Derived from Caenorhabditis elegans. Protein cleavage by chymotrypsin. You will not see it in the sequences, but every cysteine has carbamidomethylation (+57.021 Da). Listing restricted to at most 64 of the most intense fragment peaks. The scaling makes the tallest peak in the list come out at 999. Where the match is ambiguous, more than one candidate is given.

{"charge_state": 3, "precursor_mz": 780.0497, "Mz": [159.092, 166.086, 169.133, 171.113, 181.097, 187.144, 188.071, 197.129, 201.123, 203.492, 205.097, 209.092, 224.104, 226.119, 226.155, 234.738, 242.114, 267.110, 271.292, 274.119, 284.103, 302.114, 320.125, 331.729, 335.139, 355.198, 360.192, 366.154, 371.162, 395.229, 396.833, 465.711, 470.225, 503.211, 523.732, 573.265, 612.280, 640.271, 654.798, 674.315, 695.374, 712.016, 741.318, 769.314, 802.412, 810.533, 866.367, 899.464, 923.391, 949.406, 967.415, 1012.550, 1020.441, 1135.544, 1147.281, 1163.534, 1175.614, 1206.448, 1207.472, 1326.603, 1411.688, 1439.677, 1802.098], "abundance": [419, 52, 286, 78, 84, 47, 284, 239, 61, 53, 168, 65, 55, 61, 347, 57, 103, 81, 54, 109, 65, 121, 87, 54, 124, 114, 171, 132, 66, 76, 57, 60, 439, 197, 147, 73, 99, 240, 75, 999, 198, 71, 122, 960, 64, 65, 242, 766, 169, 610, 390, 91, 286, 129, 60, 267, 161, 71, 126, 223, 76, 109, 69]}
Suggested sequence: GGGGHHHEPTPVYIPKPGSLDW (confidence 99%)
Modified residues: none | Chemical formula: C107H152N30O30 | Calculated mass: 2337.1291 Da | Bonds covered: 13 of 21 | From protein: Pyr_redox_2 domain-containing protein (wah-1, Q9U229) | Residues: 32-53 | Protein's organism: Caenorhabditis elegans | Measured neutral mass: 2337.127 Da
Fragment matches:
159.09 → W immonium
169.13 → int. PV-CO
197.13 → int. PV
201.12 → int. SL
205.10 → y1
224.10 → int. PGS-H2O
226.16 → int. PK
242.11 → int. PGS
267.11 → int. HE
302.11 → y2-H2O
320.13 → y2
355.20 → int. PGSL
360.19 → int. PVY
366.15 → b5
395.23 → int. PTPV
470.23 → int. PGSLD
503.21 → b6
523.73 → b11-H2O^2
573.27 → b12-H2O^2
612.28 → a7
640.27 → b7
654.80 → b13-H2O^2
674.32 → y6
741.32 → a8
769.31 → b8
802.41 → y7
866.37 → b9
899.46 → y8
949.41 → b10-H2O
967.42 → b10
1012.55 → y9
1135.54 → a12
1163.53 → b12
1175.61 → y10
1326.60 → b13
1411.69 → a14
1439.68 → b14